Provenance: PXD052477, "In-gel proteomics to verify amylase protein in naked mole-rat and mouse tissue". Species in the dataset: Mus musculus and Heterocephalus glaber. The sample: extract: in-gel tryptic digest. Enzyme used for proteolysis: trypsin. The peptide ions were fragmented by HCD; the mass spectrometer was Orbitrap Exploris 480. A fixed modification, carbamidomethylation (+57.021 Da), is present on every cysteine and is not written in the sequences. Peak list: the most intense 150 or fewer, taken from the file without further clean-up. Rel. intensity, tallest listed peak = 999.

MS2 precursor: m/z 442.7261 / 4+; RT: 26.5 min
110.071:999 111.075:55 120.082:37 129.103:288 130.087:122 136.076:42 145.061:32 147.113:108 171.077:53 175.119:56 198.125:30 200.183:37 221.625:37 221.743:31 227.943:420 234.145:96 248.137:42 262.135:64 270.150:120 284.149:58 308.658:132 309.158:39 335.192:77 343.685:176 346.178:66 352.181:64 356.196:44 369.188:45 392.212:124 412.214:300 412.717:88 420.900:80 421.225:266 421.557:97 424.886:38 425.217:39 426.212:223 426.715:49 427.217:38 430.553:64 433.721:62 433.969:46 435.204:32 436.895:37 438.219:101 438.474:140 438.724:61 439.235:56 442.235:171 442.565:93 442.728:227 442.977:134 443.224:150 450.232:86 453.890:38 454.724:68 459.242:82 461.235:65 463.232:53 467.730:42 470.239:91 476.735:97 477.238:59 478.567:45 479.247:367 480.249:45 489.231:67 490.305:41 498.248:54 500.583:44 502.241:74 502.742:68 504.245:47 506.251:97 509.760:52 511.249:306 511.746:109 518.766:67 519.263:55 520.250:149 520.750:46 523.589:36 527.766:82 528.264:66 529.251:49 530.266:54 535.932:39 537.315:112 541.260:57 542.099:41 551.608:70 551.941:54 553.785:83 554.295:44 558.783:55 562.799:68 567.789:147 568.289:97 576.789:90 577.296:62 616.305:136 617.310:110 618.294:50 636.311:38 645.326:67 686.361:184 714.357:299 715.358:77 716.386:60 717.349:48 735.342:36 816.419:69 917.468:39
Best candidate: PDRTPFHTSLHSGTSK
Estimated confidence: 99%
Formula: C76H118N24O25; Calculated monoisotopic mass: 1766.8700 Da; Mass error: +3.0 ppm; Explained intensity: 62%; Bond coverage: 13 of 15; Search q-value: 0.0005; Observed mass: 1766.875 Da; Specificity: one end was not made by the enzyme
Annotated peaks: 147.113 y1+ | 234.145 y2+ | 335.192 y3+ | 392.212 y4+ | 479.247 y5+ | 616.305 y6+ | 308.658 y6++ | 816.419 y8+ | 917.468 y9+ | 459.242 y9++ | 527.766 y10++ | 352.181 y10+++ | 369.188 b3+ | 470.239 b4+ | 284.149 b5++ | 714.357 b6+ | 426.212 b7++ | 476.735 b8++ | 520.250 b9++ | 576.789 b10++ | 645.326 b11++ | 430.553 b11+++ | 717.349 b13++ | 478.567 b13+++ | 541.260 b15+++ | 129.103 y1-H2O+ | 130.087 y1-NH3+ | 461.235 y5-H2O+ | 356.196 y7-H2O++ | 450.232 y9-H2O++ | 518.766 y10-H2O++ | 467.730 b8-H2O++ | 511.249 b9-H2O++ | 567.789 b10-H2O++ | 636.311 b11-H2O++ | 686.361 a6+ | 438.219 p-H2O++++ | 438.474 p-NH3++++ | 442.728 p++++ | 145.061 SG internal | 346.178 TPF internal | 425.217 SLHS internal | 110.071 imm. H | 120.082 imm. F | 111.075 imm. H 13C | 309.158 y6++ 13C | 426.715 b7++ 13C | 427.217 b7++ 13C2 | 438.724 p-NH3++++ 13C | 442.977 p++++ 13C | 443.224 p++++ 13C2 | 477.238 b8++ 13C | 480.249 y5+ 13C | 519.263 y10-H2O++ 13C | 520.750 b9++ 13C | 528.264 y10++ 13C | 568.289 b10-H2O++ 13C | 577.296 b10++ 13C | 617.310 y6+ 13C | 715.358 b6+ 13C